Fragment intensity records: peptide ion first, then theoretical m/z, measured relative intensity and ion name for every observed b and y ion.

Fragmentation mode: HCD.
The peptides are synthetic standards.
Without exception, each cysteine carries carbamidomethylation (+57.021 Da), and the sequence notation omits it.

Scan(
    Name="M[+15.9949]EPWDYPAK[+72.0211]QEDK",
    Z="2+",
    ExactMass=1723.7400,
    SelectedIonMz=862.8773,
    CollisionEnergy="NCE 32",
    peaks=[(147.113,41,"y(1)"),(262.140,11,"y(2)"),(277.085,26,"b(2)"),(374.138,12,"b(3)"),(519.241,7,"y(4)"),(560.217,1,"b(4)"),(675.244,10,"b(5)"),(719.357,30,"y(5)"),(724.838,59,"y(11)++"),(789.360,1,"y(12)++"),(790.394,18,"y(6)"),(838.308,11,"b(6)"),(887.447,100,"y(7)"),(1050.510,40,"y(8)"),(1165.537,53,"y(9)"),(1206.514,1,"b(9)"),(1351.616,9,"y(10)"),(1448.669,26,"y(11)")]
)

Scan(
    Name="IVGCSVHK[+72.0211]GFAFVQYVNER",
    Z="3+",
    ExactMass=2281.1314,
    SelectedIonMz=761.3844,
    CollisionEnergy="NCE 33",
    peaks=[(175.119,20,"y(1)"),(213.160,29,"b(2)"),(259.140,1,"y(4)++"),(270.181,4,"b(3)"),(304.162,5,"y(2)"),(340.672,1,"y(5)++"),(404.701,1,"y(6)++"),(418.204,24,"y(3)"),(430.212,1,"b(4)"),(454.235,1,"y(7)++"),(505.758,1,"b(9)++"),(517.273,35,"y(4)"),(680.336,75,"y(5)"),(765.391,1,"y(12)++"),(808.395,100,"y(6)"),(833.920,19,"y(13)++"),(883.455,2,"y(14)++"),(907.463,51,"y(7)"),(926.971,5,"y(15)++"),(1010.509,9,"b(9)"),(1035.497,2,"y(17)++"),(1054.532,34,"y(8)"),(1085.031,6,"y(18)++"),(1125.569,24,"y(9)"),(1272.637,10,"y(10)"),(1329.659,54,"y(11)"),(1529.775,24,"y(12)"),(1666.834,9,"y(13)")]
)

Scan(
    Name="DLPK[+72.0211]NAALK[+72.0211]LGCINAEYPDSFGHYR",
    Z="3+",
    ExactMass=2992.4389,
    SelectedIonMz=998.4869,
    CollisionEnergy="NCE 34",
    peaks=[(175.119,50,"y(1)"),(229.118,26,"b(2)"),(326.171,11,"b(3)"),(338.182,13,"y(2)"),(489.725,32,"y(8)++"),(532.263,12,"y(4)"),(679.331,7,"y(5)"),(766.363,61,"y(6)"),(978.443,100,"y(8)"),(1141.506,56,"y(9)"),(1270.549,29,"y(10)"),(1341.586,21,"y(11)"),(1455.629,28,"y(12)")]
)

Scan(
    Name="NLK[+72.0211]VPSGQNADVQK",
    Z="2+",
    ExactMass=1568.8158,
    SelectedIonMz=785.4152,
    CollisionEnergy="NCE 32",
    peaks=[(147.113,3,"y(1)"),(228.134,10,"b(2)"),(275.171,2,"y(2)"),(374.240,3,"y(3)"),(428.250,100,"b(3)"),(489.267,4,"y(4)"),(522.259,10,"y(10)++"),(527.319,8,"b(4)"),(560.304,3,"y(5)"),(571.794,1,"y(11)++"),(624.372,1,"b(5)"),(671.852,1,"y(12)++"),(674.347,4,"y(6)"),(711.404,1,"b(6)"),(728.394,1,"y(13)++"),(768.425,1,"b(7)"),(802.405,1,"y(7)"),(859.427,6,"y(8)"),(946.459,4,"y(9)"),(1043.512,91,"y(10)"),(1142.580,20,"y(11)"),(1342.696,3,"y(12)")]
)

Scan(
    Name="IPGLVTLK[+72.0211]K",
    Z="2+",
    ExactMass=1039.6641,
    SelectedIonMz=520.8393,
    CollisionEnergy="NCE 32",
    peaks=[(147.113,27,"y(1)"),(211.144,9,"b(2)"),(268.166,28,"b(3)"),(347.229,14,"y(2)"),(381.250,1,"b(4)"),(387.260,2,"y(6)++"),(460.313,4,"y(3)"),(464.297,100,"y(8)++"),(561.361,26,"y(4)"),(581.366,3,"b(6)"),(660.429,13,"y(5)"),(773.513,5,"y(6)"),(830.535,36,"y(7)"),(927.587,19,"y(8)")]
)

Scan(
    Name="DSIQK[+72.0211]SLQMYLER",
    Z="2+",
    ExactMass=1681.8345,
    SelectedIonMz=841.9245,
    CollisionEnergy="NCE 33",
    peaks=[(175.119,38,"y(1)"),(203.066,7,"b(2)"),(304.162,11,"y(2)"),(316.150,11,"b(3)"),(366.182,5,"b(6)++"),(417.246,13,"y(3)"),(444.209,7,"b(4)"),(580.309,20,"y(4)"),(644.325,10,"b(5)"),(711.349,21,"y(5)"),(839.408,29,"y(6)"),(844.441,5,"b(7)"),(952.492,32,"y(7)"),(1039.524,100,"y(8)"),(1239.640,55,"y(9)"),(1367.699,26,"y(10)")]
)

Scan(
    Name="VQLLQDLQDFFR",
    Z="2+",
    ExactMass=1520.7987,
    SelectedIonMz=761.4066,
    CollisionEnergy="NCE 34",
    peaks=[(175.119,13,"y(1)"),(228.134,100,"b(2)"),(322.187,7,"y(2)"),(341.218,36,"b(3)"),(454.302,3,"b(4)"),(469.256,31,"y(3)"),(534.759,1,"y(8)++"),(584.283,10,"y(4)"),(697.388,1,"b(6)"),(712.341,14,"y(5)"),(825.425,41,"y(6)"),(940.452,39,"y(7)"),(1068.511,53,"y(8)"),(1181.595,59,"y(9)"),(1294.679,65,"y(10)"),(1422.738,1,"y(11)")]
)